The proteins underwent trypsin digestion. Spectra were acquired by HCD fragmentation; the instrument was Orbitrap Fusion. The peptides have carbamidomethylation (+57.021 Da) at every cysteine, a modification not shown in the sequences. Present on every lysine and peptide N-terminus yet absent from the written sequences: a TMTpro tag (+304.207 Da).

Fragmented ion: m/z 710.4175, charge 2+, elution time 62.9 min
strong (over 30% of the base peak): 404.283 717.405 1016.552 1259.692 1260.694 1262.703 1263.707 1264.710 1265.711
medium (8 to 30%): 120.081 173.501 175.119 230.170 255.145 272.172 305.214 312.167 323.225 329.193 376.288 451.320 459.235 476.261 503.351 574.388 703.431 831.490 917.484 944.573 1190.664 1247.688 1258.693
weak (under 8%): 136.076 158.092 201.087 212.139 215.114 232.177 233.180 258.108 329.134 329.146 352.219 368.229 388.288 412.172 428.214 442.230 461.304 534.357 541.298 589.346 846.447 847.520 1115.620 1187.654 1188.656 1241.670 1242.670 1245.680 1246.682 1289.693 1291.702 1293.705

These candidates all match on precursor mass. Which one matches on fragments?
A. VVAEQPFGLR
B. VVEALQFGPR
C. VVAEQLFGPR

Answer: C

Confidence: 99%
Explained peaks: 404.283: b1; 717.405: y6; 1016.552: y9; 831.490: b5; 312.167: y3-NH3; 305.214: intact tag; 376.288: a1; 255.145: y2-NH3; 503.351: b2; 703.431: b4; 574.388: b3; 329.193: y3; 917.484: y8; 944.573: b6; 459.235: y4-NH3; 476.261: y4; 272.172: y2; 120.081: imm(F); 175.119: y1; 329.146: internal-AEQ; 442.230: internal-AEQL; 589.346: y5; 428.214: internal-VAEQ; 846.447: y7; 158.092: y1-NH3